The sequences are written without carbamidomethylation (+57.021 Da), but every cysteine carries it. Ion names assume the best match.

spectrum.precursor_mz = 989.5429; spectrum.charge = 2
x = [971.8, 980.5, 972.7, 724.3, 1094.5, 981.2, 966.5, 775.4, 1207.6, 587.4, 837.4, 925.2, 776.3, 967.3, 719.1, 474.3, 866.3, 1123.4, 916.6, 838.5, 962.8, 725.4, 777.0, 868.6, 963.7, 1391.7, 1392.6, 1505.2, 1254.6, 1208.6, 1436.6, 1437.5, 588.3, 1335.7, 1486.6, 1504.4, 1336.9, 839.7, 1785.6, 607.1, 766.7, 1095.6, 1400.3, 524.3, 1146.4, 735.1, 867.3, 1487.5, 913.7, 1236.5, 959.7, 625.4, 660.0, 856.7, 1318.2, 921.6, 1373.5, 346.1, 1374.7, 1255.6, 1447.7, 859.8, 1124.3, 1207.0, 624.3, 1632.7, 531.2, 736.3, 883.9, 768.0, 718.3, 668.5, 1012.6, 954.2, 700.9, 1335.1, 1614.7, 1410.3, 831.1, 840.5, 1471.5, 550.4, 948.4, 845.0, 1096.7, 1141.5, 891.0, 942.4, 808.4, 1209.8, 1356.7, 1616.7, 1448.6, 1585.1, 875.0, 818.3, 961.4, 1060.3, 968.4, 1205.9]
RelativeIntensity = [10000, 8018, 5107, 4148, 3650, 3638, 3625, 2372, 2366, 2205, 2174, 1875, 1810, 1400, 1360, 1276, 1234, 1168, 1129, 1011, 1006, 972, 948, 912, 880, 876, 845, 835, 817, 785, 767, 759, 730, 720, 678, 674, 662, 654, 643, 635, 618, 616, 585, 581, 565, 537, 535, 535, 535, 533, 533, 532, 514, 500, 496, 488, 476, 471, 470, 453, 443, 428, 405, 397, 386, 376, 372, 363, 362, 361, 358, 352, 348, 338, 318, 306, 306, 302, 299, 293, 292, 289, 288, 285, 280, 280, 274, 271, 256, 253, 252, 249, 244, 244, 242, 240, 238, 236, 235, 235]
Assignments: y3 (346.1), y4 (474.3), y5 (587.4), y6 (724.3), y7 (837.4), y8 (966.5), y9 (1094.5), y10 (1207.6), y11 (1335.7), y11++ (668.5), y12++ (719.1), y13++ (775.4), y15++ (868.6), y16++ (925.2), b9 (1012.6), b10 (1141.5), b11 (1254.6), b12 (1391.7), y8-H2O (948.4), b5-H2O (524.3), b6-H2O (625.4), b8-H2O (866.3), b10-H2O (1123.4), prec-H2O++ (980.5), y5 iso1 (588.3), y6 iso1 (725.4), y7 iso1 (838.5), y8 iso1 (967.3), y9 iso1 (1095.6), b10-H2O iso1 (1124.3), y10 iso1 (1208.6), b11 iso1 (1255.6), y11 iso1 (1336.9), b12 iso1 (1392.6)
Suggested sequence: EIGELTQLKELHIQGNR [0.99]
Mods: none | Precursor mass error: +3.5 ppm | Intensity explained: 50% | Bonds covered: 13 of 16 | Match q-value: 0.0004 | Species: Homo sapiens

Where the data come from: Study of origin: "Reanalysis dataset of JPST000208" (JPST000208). The specimen is from Homo sapiens. Sample details: material: cultured cells; health: colorectal cancer; mixed cell lines: SW480 (non-metastatic) and SW620 (metastatic). Peptides were generated by digestion with trypsin. Spectrometer: LTQ Orbitrap Velos. The fragment scans are low resolution (about ±0.5 m/z).